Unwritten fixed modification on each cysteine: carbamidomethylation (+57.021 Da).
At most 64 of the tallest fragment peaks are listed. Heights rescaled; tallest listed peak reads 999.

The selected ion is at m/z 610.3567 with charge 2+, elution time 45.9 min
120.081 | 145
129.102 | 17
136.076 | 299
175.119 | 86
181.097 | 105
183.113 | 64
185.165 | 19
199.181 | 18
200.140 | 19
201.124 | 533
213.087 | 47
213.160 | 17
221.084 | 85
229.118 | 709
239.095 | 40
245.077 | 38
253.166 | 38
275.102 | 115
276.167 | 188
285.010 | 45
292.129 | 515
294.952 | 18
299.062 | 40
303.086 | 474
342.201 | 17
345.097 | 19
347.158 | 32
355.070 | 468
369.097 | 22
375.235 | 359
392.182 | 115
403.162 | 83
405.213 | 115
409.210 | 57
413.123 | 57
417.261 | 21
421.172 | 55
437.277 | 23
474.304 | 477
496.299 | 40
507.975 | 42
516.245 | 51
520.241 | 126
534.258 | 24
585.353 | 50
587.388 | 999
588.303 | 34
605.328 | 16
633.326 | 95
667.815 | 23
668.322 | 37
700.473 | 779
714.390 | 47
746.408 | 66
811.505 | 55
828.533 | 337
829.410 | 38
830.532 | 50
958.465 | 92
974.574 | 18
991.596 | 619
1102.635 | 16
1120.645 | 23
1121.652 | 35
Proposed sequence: VEYQILVVTR 0.99
Modified residues: none; Chemical formula: C56H94N14O16; Share of listed intensity explained: 73%; From protein: HCLS1-binding protein 3 (HS1BP3, Q53T59); Position in protein: 39-48; Organism: Homo sapiens; Precursor neutral mass: 1218.699 Da; Order taken from the database: none
Peaks accounted for: 587.39 is y5, 700.47 is y6, 229.12 is b2, 991.60 is y8, 201.12 is a2, 292.13 is int. YQ, 474.30 is y4, 375.24 is y3, 828.53 is y7, 136.08 is imm. Y, 276.17 is y2, 520.24 is b4, 405.21 is int. YQI, 392.18 is b3, 633.33 is b5, 175.12 is y1, 403.16 is int. EYQ-H2O, 746.41 is b6, 421.17 is int. EYQ, 811.51 is y7-NH3, 496.30 is y8²⁺, 534.26 is int. EYQI, 1120.65 is y9, 185.17 is int. LV-CO, 974.57 is y8-NH3, 213.16 is int. LV, 1102.64 is y9-H2O, 605.33 is a5

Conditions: The sample was prepared from Homo sapiens. Fragmentation method: HCD.